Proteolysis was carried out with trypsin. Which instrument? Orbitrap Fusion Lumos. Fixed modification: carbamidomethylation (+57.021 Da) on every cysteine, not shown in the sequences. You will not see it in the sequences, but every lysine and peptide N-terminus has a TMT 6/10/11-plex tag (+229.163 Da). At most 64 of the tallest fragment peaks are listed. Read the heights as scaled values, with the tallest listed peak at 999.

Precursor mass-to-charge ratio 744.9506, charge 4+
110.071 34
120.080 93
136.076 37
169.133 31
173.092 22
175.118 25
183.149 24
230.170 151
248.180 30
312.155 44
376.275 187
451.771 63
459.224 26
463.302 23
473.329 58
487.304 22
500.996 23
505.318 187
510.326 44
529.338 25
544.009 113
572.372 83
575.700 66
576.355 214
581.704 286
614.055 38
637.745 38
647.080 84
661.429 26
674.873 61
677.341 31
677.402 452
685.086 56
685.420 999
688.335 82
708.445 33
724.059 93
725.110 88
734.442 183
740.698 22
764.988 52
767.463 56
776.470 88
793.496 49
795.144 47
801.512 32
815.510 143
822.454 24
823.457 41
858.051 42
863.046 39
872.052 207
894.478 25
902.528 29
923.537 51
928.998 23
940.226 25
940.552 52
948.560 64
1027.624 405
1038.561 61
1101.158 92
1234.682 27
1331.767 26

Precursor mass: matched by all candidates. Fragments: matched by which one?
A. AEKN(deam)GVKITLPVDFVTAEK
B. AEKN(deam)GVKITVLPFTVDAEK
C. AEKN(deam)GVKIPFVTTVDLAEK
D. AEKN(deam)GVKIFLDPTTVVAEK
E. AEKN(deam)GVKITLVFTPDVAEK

Answer: A (AEKN(deam)GVKITLPVDFVTAEK).

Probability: 95%
What each peak is: y_1 (376.28) | y_2 (505.32) | y_3 (576.36) | y_4 (677.40) | y_5 (776.47) | y_6 (923.54) | y_7 (1038.56) | y_9 (1234.68) | b_4 (902.53) | b_4++ (451.77) | b_7++ (708.45) | b_8++ (764.99) | b_8+++ (510.33) | b_9++ (815.51) | b_9+++ (544.01) | b_10++ (872.05) | b_10+++ (581.70) | b_11+++ (614.06) | b_12+++ (647.08) | b_13++ (1027.62) | b_13+++ (685.42) | b_14++ (1101.16) | b_14+++ (734.44) | b_15+++ (767.46) | y_2-H2O (487.30) | b_10-H2O++ (863.05) | p-NH3++++ (740.70) | internal-TA (173.09) | internal-PVD (312.16) | internal-PVDF (459.22) | imm(F) (120.08) | intact tag (230.17)